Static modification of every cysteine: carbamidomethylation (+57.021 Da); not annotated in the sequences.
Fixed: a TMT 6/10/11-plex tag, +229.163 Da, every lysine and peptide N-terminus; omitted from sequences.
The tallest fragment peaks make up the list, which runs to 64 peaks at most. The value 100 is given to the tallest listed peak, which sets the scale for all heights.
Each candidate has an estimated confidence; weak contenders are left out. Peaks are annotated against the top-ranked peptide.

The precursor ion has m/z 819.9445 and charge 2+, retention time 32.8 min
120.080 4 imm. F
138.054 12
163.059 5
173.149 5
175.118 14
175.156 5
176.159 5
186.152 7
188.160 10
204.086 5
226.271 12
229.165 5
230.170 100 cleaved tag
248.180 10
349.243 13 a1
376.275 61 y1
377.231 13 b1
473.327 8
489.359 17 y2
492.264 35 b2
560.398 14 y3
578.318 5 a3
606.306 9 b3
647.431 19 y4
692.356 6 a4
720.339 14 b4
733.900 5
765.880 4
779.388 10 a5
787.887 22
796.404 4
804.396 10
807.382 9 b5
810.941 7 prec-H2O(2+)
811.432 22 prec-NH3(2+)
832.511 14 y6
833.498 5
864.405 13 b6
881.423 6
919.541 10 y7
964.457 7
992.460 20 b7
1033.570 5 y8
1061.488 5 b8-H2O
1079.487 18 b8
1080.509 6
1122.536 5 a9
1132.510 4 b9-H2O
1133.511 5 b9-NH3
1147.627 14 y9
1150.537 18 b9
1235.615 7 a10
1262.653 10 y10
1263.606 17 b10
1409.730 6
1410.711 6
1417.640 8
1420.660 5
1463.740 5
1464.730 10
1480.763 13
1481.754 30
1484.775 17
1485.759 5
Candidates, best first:
1. FDNNSGQSAIK, 99%
Theoretical neutral mass: 1637.8779 Da | Mass error: -2.1 ppm | Cleavages seen: 10 of 10 | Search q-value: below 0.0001 | Protein match: Nuclear receptor corepressor 1 (NCOR1, O75376) | Location: 1390-1400 | Taxon: Homo sapiens

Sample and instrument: Sample species: Homo sapiens. The sample: strain: SaOS-2; material: osteosarcoma cells; tmt mix: MST4 overexpression and empty vector control, three replicates each. Peptides were produced with trypsin as the protease. Instrument: Orbitrap Fusion (fragmentation by HCD).